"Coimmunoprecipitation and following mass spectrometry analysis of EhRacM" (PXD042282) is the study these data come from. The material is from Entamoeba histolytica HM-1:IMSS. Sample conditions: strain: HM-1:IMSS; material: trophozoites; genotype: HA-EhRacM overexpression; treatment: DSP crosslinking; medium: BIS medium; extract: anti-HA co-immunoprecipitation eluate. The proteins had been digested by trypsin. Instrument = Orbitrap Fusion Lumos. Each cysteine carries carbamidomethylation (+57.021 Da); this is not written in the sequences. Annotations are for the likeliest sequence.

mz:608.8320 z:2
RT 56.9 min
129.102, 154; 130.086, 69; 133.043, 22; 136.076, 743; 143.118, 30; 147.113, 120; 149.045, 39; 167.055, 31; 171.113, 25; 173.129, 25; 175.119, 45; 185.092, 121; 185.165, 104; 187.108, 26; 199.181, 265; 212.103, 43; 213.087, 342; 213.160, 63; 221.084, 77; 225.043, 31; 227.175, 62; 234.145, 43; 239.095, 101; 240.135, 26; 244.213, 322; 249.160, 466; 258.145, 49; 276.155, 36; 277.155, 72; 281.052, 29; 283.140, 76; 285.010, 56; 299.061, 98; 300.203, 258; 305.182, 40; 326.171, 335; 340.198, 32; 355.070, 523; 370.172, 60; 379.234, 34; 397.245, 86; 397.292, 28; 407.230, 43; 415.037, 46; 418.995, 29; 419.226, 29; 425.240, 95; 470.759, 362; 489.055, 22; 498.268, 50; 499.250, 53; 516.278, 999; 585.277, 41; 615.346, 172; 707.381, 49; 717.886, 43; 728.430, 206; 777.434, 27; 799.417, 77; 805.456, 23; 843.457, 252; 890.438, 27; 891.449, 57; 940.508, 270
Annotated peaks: y1 +K at 147.113, y2 +S at 234.145, y3 +A at 305.182, y4 +N at 419.226, y5 +P at 516.278, y6 +V at 615.346, y7 +L at 728.430, y8 +D at 843.457, y9 +P at 940.508, y9++ at 470.759, b2 +LY at 277.155, y1-H2O at 129.102, y1-NH3 at 130.086, y5-H2O at 498.268, y5-NH3 at 499.250, a2 at 249.160, internal PD-CO at 185.092, internal LV-CO at 185.165, internal PN at 212.103, internal PD at 213.087, internal LV at 213.160, internal PNA at 283.140, internal PDL at 326.171, internal PNAS at 370.172, internal PDLV at 425.240, imm Y at 136.076
Best match: LYPDLVPNASK
Probability correct: 99%
Other possibilities: none
Modifications: none; Chemical formula: C56H89N13O17; Theoretical neutral mass: 1215.6499 Da; Precursor error: -0.4 ppm; Backbone bonds with an ion: 9 of 10; Protein: Coatomer subunit beta (EHI_027720, A0A8U0WPC9); Residues: 157-167; Neutral mass: 1215.649 Da; Order not shown by the fragments: L1-Y2